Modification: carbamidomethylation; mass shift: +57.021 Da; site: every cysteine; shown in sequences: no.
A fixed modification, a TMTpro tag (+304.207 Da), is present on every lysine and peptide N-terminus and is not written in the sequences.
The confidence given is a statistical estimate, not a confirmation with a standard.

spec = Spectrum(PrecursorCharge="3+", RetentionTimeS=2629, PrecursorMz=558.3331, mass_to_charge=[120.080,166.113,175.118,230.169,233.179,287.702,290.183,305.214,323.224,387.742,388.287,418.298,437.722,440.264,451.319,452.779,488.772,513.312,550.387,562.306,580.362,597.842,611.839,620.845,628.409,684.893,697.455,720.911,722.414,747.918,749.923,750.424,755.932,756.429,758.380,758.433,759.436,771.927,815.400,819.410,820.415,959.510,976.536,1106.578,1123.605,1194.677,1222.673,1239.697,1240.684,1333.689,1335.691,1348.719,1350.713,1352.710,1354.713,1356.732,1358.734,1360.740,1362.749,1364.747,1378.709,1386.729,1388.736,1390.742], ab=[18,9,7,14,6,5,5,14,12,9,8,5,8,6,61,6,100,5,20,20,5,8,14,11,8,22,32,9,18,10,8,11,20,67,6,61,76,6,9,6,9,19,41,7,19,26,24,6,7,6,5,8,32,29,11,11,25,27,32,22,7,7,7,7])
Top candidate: LRAESDFVK
Confidence: near certain, 99%
Molecular formula: C63[13C]14H127N15[15N]4O21; Calculated mass: 1671.9805 Da; Mass error: -1.8 ppm; Bonds covered: 7 of 8; Protein: Ribosomal RNA processing protein 1 homolog B (RRP1B, Q14684); Location: 636-644; Taxon: Homo sapiens; Observed mass: 1671.977 Da; Order not fixed by the main ion series: S5-D6
Explained peaks: 120.080 [Imm-F]; 287.702 [b2++]; 305.214 [cleaved tag]; 323.224 [b3++]; 387.742 [b4++]; 418.298 [b1+]; 451.319 [y1+]; 488.772 [b6++]; 550.387 [y2+]; 562.306 [b7++]; 611.839 [b8++]; 628.409 [b3-NH3+]; 697.455 [y3+]; 959.510 [b6-NH3+]; 976.536 [b6+]; 1106.578 [b7-NH3+]; 1123.605 [b7+]; 1194.677 [a8+]; 1222.673 [b8+]

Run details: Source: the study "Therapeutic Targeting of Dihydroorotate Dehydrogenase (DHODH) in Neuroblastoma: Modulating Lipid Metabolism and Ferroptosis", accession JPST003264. Taxonomy: Homo sapiens. Sample conditions: strain: SK-N-BE(2)C; material: cells; medium: DMEM with 10% fetal bovine serum; mixed conditions: Regorafenib vs DMSO vehicle, DHODH shRNA knockdown vs LacZ control; fraction: fraction 7. Protease for the digest: trypsin. Acquired on Orbitrap Fusion Lumos with HCD.